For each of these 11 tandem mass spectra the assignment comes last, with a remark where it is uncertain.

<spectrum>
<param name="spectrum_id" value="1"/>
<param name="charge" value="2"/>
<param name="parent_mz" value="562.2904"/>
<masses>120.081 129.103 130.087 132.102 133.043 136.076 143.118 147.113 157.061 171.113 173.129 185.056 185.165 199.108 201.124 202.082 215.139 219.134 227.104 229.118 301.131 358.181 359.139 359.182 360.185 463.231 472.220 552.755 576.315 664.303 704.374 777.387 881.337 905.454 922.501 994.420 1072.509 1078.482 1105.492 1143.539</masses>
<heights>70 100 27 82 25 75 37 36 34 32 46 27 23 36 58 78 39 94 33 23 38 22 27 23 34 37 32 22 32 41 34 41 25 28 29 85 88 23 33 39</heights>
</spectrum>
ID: SNPVHEIQSL
Confidence: 0.99
Alternatives: n/a
Chemical formula: C48H78N14O17 | Cleavage: one end was not made by the enzyme | Order not shown by the fragments: S1-N2, P3-E6
Fragment assignments:
132.10: y1
185.06: b2-17
201.12: y2-18
202.08: b2
219.13: y2
463.23: internal-PVHE
576.32: internal-PVHEI
664.30: b6
704.37: internal-PVHEIQ
777.39: b7
905.45: b8
922.50: y8

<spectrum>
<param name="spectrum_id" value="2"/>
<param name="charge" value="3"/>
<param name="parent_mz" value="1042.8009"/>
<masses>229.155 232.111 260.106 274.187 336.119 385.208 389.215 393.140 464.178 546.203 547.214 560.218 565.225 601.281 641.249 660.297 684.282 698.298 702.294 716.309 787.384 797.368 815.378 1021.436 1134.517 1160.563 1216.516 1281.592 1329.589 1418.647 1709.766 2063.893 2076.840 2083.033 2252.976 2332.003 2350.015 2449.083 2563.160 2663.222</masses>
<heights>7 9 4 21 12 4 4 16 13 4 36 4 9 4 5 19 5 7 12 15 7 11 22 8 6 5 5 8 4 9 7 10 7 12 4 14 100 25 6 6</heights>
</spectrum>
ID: (cam)-YDGATIVPGDQGADYQHFIQQC(cam)TDDVR
Confidence: 0.75
Alternatives: something else (0.25)
Fragment assignments:
274.19: y2
336.12: b2
389.22: y3
393.14: b3
464.18: b4
547.21: b5-18
565.23: b5
660.30: b6-18
1021.44: y8
1134.52: y9
1281.59: y10
1418.65: y11
1709.77: y13
2063.89: y17-17
2252.98: y19
2332.00: y20-18
2350.02: y20
2449.08: y21
2663.22: y23

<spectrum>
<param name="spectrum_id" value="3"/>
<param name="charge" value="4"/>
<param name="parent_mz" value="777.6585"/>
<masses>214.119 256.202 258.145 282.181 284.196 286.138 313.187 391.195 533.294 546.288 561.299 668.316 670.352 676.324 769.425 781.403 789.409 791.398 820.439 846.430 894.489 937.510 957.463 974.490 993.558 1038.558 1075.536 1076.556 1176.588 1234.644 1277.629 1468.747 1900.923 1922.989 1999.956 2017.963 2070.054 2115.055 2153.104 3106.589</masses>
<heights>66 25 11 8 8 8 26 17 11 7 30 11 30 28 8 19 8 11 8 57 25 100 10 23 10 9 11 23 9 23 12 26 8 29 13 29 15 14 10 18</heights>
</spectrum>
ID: (cam)-LLSHC(cam)LLVTLASHHPADFTPAVHASLDK
Confidence: 0.35
Alternatives: something else (0.65)
Fragment assignments:
256.20: a2
258.15: y5-18^2+
284.20: b2
533.29: y5
668.32: b5
670.35: y6
769.43: y7
781.40: b6
820.44: b14^2+
894.49: b7
937.51: y9
993.56: b8
1038.56: y10
1468.75: y14
1900.92: y18
1922.99: b17
2070.05: b18
2115.06: y20
2153.10: b19-18

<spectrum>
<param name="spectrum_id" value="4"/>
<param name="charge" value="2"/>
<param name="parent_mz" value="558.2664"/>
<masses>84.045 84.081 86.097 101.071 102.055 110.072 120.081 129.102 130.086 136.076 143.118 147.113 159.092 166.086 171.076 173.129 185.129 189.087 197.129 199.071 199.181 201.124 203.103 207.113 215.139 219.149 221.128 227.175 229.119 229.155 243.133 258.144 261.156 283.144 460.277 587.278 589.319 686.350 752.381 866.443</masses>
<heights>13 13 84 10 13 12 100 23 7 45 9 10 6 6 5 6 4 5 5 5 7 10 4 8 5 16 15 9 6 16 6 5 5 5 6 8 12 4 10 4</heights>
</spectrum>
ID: ESFYEALEK
Confidence: 0.90
Alternatives: n/a
Chemical formula: C51H74N10O18 | Cleavage: one end was not made by the enzyme | Order not shown by the fragments: E1-F3, A6-E8
Fragment assignments:
84.05: immonium E-18
84.08: immonium K-17
86.10: immonium L/I
102.06: a1
120.08: immonium F
129.10: y1-18
130.09: y1-17
136.08: immonium Y
147.11: y1
185.13: internal-AL
189.09: a2
199.07: b2-18
215.14: internal-LE-28
243.13: internal-LE
258.14: y2-18
460.28: y4
589.32: y5
752.38: y6

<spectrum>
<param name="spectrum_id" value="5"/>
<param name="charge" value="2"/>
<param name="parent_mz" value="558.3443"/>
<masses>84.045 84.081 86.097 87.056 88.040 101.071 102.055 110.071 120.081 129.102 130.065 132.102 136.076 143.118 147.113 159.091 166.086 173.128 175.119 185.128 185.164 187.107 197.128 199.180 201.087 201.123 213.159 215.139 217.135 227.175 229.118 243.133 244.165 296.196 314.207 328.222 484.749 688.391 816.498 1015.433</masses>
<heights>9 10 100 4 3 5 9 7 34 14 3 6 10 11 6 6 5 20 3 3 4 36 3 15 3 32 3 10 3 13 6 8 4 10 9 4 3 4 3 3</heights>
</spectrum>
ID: KLVGFISAIPA
Confidence: 0.35
Alternatives: something else (0.65)
Fragment assignments:
84.08: immonium K-17
86.10: immonium L/I
120.08: immonium F
187.11: y2
816.50: b8

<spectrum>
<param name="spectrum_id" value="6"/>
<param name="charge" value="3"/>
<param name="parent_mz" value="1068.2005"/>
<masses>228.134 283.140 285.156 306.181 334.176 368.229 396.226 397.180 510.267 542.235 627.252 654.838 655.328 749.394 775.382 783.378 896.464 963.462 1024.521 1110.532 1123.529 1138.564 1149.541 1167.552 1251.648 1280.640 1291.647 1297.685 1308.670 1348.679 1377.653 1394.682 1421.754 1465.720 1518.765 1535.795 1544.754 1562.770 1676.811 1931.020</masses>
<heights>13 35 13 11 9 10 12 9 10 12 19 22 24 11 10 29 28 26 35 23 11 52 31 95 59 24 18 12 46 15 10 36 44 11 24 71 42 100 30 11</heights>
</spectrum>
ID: no reliable match

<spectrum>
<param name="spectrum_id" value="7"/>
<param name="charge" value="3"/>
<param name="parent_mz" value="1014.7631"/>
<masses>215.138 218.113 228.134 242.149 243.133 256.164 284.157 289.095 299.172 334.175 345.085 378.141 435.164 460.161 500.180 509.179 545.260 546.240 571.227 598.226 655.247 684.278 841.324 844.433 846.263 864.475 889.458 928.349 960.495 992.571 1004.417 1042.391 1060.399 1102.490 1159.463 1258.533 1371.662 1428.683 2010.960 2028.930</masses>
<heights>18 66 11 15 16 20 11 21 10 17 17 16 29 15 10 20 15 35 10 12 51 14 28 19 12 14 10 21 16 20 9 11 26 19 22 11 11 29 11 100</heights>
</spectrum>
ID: DSC(cam)QGDSGGPVVC(cam)NGQLQGVVSWGYGC(cam)AQ
Confidence: 0.90
Alternatives: n/a
Chemical formula: C124H188N38O46S3 | Cleavage: one end was not made by the enzyme | Order not shown by the fragments: D1-V11, C13-V21, A28-Q29
Fragment assignments:
218.11: y2
256.16: internal-GVV
289.10: internal-GC(cam)A
299.17: internal-GQL
345.09: b3-18
378.14: y3
435.16: y4
460.16: internal-C(cam)NGQ
598.23: y5
655.25: y6
841.32: y7
846.26: b9-18
928.35: y8
1042.39: b11-18
1060.40: b11
1159.46: b12

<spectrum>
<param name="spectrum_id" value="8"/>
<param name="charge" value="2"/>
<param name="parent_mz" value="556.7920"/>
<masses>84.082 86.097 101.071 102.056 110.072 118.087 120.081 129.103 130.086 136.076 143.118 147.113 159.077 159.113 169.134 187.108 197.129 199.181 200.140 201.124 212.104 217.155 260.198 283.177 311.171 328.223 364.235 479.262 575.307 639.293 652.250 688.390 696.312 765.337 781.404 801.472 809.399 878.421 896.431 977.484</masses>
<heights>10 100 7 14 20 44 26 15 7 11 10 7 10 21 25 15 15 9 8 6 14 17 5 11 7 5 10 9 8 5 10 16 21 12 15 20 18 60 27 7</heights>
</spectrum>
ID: LLHDC(cam)GLSVV
Confidence: 0.99
Alternatives: n/a
Chemical formula: C48H81N13O15S | Cleavage: one end was not made by the enzyme | Order not shown by the fragments: L1-H3
Fragment assignments:
86.10: immonium L/I
110.07: immonium H
118.09: y1
159.11: internal-SV-28
187.11: internal-SV
199.18: a2
201.12: internal-LS
217.16: y2
364.24: b3
479.26: b4
639.29: b5
696.31: b6
781.40: a7
809.40: b7
878.42: b8-18
896.43: b8
977.48: b9-18

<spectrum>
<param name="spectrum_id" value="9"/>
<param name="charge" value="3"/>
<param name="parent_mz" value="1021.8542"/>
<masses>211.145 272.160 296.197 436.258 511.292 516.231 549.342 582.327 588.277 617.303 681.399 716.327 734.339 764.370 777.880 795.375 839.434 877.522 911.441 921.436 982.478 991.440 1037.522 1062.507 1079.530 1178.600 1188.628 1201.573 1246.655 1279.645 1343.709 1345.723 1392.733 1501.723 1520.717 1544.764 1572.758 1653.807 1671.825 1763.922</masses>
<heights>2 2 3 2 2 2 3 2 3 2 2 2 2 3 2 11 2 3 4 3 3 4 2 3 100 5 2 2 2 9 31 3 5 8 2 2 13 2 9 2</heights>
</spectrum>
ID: SLAEDFAEQPIK(cam)DAVITVPAFFNQAER
Confidence: 0.55
Alternatives: SLAEDFAEQPIKD(cam)AVITVPAFFNQAER (0.20); something else (0.25)
These differ only in where the modification sits.
Fragment assignments (top candidate):
211.15: internal-PI
272.16: b3
511.29: internal-PIK(cam)D
516.23: b5
582.33: internal-PIK(cam)DA
617.30: y5
681.40: internal-PIK(cam)DAV
716.33: b7-18
734.34: b7
764.37: y6
777.88: b14-18^2+
839.43: y15^2+
911.44: y7
982.48: y8
991.44: b9
1062.51: y9-17
1079.53: y9
1178.60: y10
1201.57: b11
1279.65: y11
1392.73: y12
1501.72: b13
1544.76: a14
1572.76: b14
1653.81: b15-18
1671.83: b15

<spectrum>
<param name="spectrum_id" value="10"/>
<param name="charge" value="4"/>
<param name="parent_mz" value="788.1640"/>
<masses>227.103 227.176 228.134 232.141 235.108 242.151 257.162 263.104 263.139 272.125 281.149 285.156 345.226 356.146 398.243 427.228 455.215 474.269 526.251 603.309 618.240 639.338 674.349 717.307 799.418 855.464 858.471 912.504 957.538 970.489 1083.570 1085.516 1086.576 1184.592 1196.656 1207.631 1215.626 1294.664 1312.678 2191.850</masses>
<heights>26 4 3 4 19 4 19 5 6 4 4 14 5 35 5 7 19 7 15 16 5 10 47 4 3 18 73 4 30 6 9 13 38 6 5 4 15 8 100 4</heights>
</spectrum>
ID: (cam)-NIILEEGKEILVGDVGQTVDDPYTTFVK
Confidence: 0.35
Alternatives: something else (0.65)
Fragment assignments:
257.16: a2
285.16: b2
398.24: b3
855.46: y7
970.49: y8
1083.57: b9
1085.52: y9
1184.59: y10
1196.66: b10

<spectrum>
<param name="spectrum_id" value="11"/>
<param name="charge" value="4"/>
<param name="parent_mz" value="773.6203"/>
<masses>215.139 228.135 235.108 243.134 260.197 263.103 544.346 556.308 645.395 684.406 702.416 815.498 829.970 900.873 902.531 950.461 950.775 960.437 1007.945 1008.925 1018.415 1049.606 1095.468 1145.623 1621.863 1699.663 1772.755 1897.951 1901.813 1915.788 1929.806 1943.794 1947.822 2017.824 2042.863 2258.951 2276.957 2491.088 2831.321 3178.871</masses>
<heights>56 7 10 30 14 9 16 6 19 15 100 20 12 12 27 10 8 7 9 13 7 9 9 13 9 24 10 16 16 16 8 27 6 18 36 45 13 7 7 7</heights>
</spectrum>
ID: LEDGTEFDSSLPQNQPFVFSLGTGQVIK + a calcium ion in place of two protons (+37.947 Da) (site open)
Confidence: 0.40
Alternatives: something else (0.60)
Fragment assignments:
215.14: a2
228.14: internal-QV
235.11: internal-FS
243.13: b2
260.20: y2
263.10: internal-FD
544.35: y5
645.40: y6
684.41: y7-18
702.42: y7
815.50: y8
902.53: y9
1049.61: y10
1699.66: b15
1943.79: b17
2042.86: b18
2258.95: b20-18
2276.96: b20
2831.32: y26-18

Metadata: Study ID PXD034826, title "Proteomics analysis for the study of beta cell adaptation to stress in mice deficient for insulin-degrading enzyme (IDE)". Species sampled: Mus musculus. The peptides come from proteins digested with trypsin. The instrument in this experiment was timsTOF. Note that fragments of known charge are reported as if singly charged.